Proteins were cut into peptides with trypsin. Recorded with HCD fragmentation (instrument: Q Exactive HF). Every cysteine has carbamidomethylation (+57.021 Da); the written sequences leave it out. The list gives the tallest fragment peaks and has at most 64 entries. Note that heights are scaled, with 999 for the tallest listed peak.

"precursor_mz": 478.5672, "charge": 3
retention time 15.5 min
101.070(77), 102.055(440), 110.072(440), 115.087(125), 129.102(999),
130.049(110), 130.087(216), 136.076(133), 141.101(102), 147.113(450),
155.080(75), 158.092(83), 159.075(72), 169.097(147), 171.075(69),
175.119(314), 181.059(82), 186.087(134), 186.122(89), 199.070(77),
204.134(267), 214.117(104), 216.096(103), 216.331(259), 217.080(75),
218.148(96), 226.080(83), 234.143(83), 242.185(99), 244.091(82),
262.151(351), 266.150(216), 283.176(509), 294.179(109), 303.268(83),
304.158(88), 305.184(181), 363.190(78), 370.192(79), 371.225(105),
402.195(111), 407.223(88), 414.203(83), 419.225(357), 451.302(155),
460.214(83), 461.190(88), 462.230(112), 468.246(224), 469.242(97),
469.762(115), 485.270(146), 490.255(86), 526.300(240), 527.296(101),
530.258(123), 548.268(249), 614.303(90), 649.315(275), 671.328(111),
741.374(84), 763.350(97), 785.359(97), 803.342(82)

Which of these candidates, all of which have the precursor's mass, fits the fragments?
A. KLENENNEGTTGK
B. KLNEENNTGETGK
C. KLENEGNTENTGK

It's C: KLENEGNTENTGK. b and y ions matched to peaks: 7 for A, 6 for B and 12 for C.

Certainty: 99%
Interpreted peaks: 129.102 y1-H2O, 147.113 y1, 102.055 immonium E, 419.225 y4, 649.315 y6, 204.134 y2, 548.268 y5, 468.246 b4-NH3, 130.087 y1-NH3, 305.184 y3, 485.270 b4, 530.258 y5-H2O, 402.195 y4-NH3, 671.328 b6, 371.225 b3, 242.185 b2, 763.350 y7, 614.303 b5, 186.122 y2-H2O, 803.342 y8-NH3